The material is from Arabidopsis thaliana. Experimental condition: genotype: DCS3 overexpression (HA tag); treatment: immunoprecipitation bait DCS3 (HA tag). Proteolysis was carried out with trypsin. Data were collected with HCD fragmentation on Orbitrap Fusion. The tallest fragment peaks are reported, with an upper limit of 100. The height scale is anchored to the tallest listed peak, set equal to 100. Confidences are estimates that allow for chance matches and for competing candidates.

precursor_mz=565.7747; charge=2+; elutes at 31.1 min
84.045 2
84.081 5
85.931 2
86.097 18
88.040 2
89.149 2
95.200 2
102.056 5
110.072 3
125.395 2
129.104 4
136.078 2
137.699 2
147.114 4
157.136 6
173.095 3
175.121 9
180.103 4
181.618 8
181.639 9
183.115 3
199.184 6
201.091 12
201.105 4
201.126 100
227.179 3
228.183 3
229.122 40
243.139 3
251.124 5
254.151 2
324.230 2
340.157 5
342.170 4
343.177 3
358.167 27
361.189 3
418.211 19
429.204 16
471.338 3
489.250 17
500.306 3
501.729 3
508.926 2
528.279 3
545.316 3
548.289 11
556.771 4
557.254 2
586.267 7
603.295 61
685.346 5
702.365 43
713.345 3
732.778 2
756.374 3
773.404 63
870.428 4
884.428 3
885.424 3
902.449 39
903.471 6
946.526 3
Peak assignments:
mz,ion
175.12,y1
361.19,y3
418.21,y4
489.25,y5
603.30,y6
702.37,y7
773.40,y8
902.45,y9
229.12,b2
358.17,b3
429.20,b4
528.28,b5
343.18,y3-18
586.27,y6-17
756.37,y8-17
885.42,y9-17
340.16,b3-18
88.04,a1
201.13,a2
173.10,int(EA-28)
201.09,int(EA)
243.14,int(LE)
84.05,imm. E-18
86.10,imm. L/I
102.06,imm. E
Likeliest peptide: DLEAVNAGGER - 99%
Molecular formula: C45H75N15O19
Calculated monoisotopic mass: 1129.5364 Da
Precursor mass error: -1.3 ppm
Bond coverage: 8 of 10
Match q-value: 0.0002
Order not shown by the fragments: D1-L2, G9-E10